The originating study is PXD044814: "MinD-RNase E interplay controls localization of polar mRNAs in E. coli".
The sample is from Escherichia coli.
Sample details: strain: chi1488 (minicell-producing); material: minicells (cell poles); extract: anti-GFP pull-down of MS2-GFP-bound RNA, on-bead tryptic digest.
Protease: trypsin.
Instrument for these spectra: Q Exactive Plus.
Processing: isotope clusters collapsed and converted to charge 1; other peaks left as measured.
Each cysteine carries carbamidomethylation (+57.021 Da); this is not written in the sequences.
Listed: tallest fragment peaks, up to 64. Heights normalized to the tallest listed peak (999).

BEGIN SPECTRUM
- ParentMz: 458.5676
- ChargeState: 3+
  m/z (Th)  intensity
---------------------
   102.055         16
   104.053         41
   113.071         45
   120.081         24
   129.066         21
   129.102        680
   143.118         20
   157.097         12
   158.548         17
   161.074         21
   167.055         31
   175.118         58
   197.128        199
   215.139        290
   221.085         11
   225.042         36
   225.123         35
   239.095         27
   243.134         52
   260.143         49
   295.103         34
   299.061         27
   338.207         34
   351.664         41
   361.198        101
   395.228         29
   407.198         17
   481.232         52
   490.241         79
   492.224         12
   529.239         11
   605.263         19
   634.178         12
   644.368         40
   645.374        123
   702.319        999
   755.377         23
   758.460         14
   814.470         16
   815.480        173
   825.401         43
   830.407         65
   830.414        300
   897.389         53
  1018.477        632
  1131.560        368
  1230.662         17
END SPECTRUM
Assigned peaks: 175.118: y1, 361.198: y2, 490.241: y3, 605.263: y4, 702.319: y5, 351.664: y5^2, 830.414: y6, 481.232: y7^2, 1018.477: y8, 1131.560: y9, 243.134: b2, 407.198: y6-17^2, 225.123: b2-18, 338.207: b3-18, 395.228: b4-18, 102.055: a1, 215.139: a2, 260.143: int MK, 104.053: immonium M
Potential peptides: {"ELLGMKPDEWR": "very strong"}
Mods: none | Theoretical neutral mass: 1372.6809 Da | Bonds covered: 9 of 10 | Source protein: Oligopeptide transport ATP-binding protein OppF (oppF, P77737) | Location: 87-97 | Taxon: Escherichia coli | Precursor neutral mass: 1372.681 Da | Stretches of unproven order: E1-L2